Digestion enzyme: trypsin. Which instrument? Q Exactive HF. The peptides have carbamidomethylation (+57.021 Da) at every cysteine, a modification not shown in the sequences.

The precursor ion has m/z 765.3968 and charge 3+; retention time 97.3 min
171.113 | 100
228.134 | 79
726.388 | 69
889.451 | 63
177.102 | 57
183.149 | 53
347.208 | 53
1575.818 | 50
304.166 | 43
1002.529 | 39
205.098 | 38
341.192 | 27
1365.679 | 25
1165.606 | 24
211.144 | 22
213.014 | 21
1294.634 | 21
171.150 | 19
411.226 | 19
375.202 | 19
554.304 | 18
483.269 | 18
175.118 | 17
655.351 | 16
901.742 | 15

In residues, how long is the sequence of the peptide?
Length: 23 residues.

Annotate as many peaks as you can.
341.192 (y3), 483.269 (y5), 554.304 (y6), 655.351 (y7), 726.388 (y8), 889.451 (y9), 1002.529 (y10), 1165.606 (y11), 1294.634 (y12), 1365.679 (y13), 1575.818 (y15), 171.113 (b2), 228.134 (b3), 375.202 (b4), 347.208 (a4), 177.102 (int. GF-CO), 183.149 (int. PI-CO), 205.098 (int. GF), 211.144 (int. PI), 304.166 (int. VGF), 411.226 (int. PIAE)

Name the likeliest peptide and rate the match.
AVGFVGSTPIAEYIYATAAAHGK (prob. 0.99)

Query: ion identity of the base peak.
m/z 171.113 corresponds to b2, i.e. the first 2 residues (AV), charge 1+.

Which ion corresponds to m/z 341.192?
The ion observed at m/z 341.192 is y3. It represents the last 3 residues (HGK), charge 1+.

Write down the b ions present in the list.
b2, b3 and b4.

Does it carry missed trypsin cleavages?
The peptide contains none.